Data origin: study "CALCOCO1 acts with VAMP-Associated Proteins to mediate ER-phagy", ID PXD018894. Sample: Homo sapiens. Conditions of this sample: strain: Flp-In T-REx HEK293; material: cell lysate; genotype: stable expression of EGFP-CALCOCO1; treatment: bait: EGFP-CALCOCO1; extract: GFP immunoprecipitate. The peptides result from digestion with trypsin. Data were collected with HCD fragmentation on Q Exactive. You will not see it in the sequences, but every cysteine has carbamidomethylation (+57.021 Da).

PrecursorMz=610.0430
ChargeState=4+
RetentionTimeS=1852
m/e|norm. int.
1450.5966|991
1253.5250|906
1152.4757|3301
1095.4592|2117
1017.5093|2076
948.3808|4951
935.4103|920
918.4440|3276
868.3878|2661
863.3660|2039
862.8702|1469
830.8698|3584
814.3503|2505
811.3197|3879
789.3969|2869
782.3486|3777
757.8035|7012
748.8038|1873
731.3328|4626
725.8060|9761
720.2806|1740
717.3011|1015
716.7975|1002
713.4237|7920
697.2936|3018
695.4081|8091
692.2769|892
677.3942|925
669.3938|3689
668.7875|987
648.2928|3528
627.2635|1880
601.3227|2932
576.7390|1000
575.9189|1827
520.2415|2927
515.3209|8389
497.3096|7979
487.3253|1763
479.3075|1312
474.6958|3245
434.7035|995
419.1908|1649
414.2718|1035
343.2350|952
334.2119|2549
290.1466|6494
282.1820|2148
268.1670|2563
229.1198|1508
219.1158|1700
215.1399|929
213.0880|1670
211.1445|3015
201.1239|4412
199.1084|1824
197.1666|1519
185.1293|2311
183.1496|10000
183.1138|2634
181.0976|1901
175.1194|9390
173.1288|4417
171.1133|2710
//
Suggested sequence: KLTATPTPLGGM(+15.99)TGFHM(+31.99)QTEDR 90%
Theoretical neutral mass: 2436.1413 Da | Cleavages seen: 16 of 21 | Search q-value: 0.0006 | Protein: Splicing factor 3B subunit 1 (SF3B1, O75533) | Stretches of unproven order: K1-T3, P6-T7, G10-M12
Marked peaks: 183.15 [PL-CO internal], 725.81 [y13-CH4SO^2], 175.12 [y1], 515.32 [b5], 695.41 [b7-H2O], 497.31 [b5-H2O], 713.42 [b7], 757.80 [y13^2], 290.15 [y2], 948.38 [y7], 811.32 [y6], 782.35 [y14-CH4SO^2], 830.87 [y15-CH4SO^2], 648.29 [y5], 1152.48 [y9], 474.70 [y7^2], 211.14 [PL internal], 520.24 [y4], 171.11 [LG internal], 268.17 [PLG internal], 814.35 [y14^2], 1095.46 [y8], 863.37 [y15^2 13C], 181.10 [TP-H2O internal], 627.26 [y10^2], 748.80 [y13-H2O^2], 199.11 [TP internal], 487.33 [a5], 720.28 [y12-H2O^2], 419.19 [y3], 862.87 [y15^2], 414.27 [b4], 576.74 [y9^2], 1450.60 [y13-CH4SO], 343.24 [b3], 215.14 [LT internal], 1253.53 [y10], 692.28 [y11-NH3^2]